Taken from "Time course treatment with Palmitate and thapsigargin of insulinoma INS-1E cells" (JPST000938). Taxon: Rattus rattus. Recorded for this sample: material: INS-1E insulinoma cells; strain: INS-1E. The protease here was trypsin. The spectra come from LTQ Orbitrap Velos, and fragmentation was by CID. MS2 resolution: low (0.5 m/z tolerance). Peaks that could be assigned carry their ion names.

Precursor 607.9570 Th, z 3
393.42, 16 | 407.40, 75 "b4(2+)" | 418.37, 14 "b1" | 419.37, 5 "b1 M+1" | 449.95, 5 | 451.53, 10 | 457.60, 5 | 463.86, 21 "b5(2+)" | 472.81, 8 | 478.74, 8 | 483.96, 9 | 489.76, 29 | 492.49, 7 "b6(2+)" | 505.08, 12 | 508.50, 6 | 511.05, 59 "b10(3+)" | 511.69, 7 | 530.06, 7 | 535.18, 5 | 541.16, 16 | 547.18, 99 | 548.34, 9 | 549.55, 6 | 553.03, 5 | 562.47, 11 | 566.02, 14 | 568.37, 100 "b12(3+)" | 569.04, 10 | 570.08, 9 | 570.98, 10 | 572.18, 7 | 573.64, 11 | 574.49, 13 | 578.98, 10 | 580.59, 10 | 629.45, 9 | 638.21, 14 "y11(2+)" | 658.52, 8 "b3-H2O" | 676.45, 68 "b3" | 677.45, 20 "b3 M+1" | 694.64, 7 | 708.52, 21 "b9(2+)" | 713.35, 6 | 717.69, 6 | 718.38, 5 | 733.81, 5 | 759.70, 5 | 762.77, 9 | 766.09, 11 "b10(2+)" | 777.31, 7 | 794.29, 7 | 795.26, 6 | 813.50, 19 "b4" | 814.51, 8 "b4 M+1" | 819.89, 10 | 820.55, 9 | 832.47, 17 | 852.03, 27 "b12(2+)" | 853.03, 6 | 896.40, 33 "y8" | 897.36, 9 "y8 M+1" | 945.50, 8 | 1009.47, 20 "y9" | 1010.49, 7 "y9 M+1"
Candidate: (+304.21)-LEEHLGRM(+15.99)EN(+0.98)GDT, more likely than not, 75%